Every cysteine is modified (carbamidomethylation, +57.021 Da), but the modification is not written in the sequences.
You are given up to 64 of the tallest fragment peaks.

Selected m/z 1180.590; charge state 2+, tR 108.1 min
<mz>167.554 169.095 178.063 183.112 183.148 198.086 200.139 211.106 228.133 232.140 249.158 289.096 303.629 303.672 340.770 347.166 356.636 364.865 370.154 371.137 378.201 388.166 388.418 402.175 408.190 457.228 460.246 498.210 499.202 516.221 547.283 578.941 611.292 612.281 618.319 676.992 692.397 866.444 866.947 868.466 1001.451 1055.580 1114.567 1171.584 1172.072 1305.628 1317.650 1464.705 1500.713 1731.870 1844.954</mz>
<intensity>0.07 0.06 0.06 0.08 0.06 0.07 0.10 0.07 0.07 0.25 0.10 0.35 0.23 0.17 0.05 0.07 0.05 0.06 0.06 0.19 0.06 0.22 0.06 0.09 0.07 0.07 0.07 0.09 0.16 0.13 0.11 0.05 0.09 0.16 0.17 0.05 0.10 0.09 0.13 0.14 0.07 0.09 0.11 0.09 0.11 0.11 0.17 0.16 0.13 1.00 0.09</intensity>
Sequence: QVCQLPGLFSYAQHIASIDGR (99%)
Mods: only the fixed ones
Chemical formula: C104H162N30O31S
Explained intensity: 67%
Bond coverage: 12 of 20
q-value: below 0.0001
Protein: Mitochondrial carrier homolog 2 (MTCH2, Q9Y6C9)
Position in protein: 47-67
Taxon: Homo sapiens
Observed mass: 2359.165 Da
Stretches of unproven order: Q1-V2, P6-L8, S10-Q13, H14-I15, G20-R21
Annotation: y2 = 232.140, y3 = 347.166, y4 = 460.246, y5 = 547.283, y6 = 618.319, y8 = 868.466, y12 = 1317.650, y13 = 1464.705, y16 = 1731.870, y16^2+ = 866.444, y17 = 1844.954, b2 = 228.133, b3 = 388.166, b4 = 516.221, b2-NH3 = 211.106, b3-H2O = 370.154, b3-NH3 = 371.137, b4-H2O = 498.210, b4-NH3 = 499.202, b5-H2O = 611.292, b5-NH3 = 612.281, a2 = 200.139, precursor-H2O^2+ = 1171.584, precursor-NH3^2+ = 1172.072, int(CQ) = 289.096, y16^2+ 13C = 866.947

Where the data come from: Organisms in this study: Caenorhabditis elegans and Homo sapiens. Proteolytic enzyme: trypsin. Fragmentation by HCD; spectra measured on Q Exactive HF.